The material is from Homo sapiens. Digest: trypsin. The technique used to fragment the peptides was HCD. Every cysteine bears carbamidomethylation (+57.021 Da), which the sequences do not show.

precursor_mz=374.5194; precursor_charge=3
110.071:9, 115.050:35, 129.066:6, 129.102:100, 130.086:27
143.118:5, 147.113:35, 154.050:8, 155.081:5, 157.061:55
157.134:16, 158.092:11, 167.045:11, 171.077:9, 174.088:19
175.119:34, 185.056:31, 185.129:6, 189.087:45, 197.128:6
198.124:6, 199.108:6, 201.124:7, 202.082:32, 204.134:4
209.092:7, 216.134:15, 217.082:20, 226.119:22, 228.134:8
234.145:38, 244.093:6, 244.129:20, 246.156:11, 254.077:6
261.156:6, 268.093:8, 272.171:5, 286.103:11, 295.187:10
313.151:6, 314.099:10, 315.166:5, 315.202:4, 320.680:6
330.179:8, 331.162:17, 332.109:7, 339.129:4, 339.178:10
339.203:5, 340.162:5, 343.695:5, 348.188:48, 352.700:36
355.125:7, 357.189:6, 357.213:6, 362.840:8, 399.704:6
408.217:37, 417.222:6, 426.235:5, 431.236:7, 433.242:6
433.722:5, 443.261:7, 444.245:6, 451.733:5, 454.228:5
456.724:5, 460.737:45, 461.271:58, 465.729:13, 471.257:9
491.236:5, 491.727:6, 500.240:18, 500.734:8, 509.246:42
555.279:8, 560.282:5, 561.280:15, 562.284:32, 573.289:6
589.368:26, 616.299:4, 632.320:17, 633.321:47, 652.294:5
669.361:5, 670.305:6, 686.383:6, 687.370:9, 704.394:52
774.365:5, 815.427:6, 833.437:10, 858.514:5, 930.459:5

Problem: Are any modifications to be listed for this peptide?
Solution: No, there is none to report.

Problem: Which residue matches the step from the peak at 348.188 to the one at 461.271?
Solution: The peaks are 113.083 apart, matching leucine or isoleucine (L/I) with residue mass 113.084.

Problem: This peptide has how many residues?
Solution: The peptide has 10 residues.

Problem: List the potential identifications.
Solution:
- SNSEDKLNSK [99%]

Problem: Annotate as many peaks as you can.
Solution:
| m/z | ion |
|---|---|
| 129.102 | y1-H2O |
| 130.086 | y1-NH3 |
| 147.113 | y1 |
| 174.088 | a2 |
| 185.056 | b2-NH3 |
| 189.087 | int SE-CO |
| 202.082 | b2 |
| 216.134 | y2-H2O |
| 217.082 | int SE |
| 228.134 | int LN |
| 234.145 | y2 |
| 244.129 | int DK |
| 295.187 | y5++ |
| 314.099 | int SED-H2O |
| 315.166 | int LNS |
| 330.179 | y3-H2O |
| 331.162 | y3-NH3 |
| 332.109 | int SED |
| 343.695 | y6-H2O++ |
| 348.188 | y3 |
| 352.700 | y6++ |
| 357.213 | int DKL |
| 408.217 | y7-H2O++ |
| 417.222 | y7++ |
| 443.261 | y4-H2O |
| 444.245 | y4-NH3 |
| 451.733 | y8-H2O++ |
| 460.737 | y8++ |
| 461.271 | y4 |
| 471.257 | int DKLN |
| 509.246 | y9-NH3++ |
| 589.368 | y5 |
| 686.383 | y6-H2O |
| 687.370 | y6-NH3 |
| 704.394 | y6 |
| 774.365 | b7 |
| 815.427 | y7-H2O |
| 833.437 | y7 |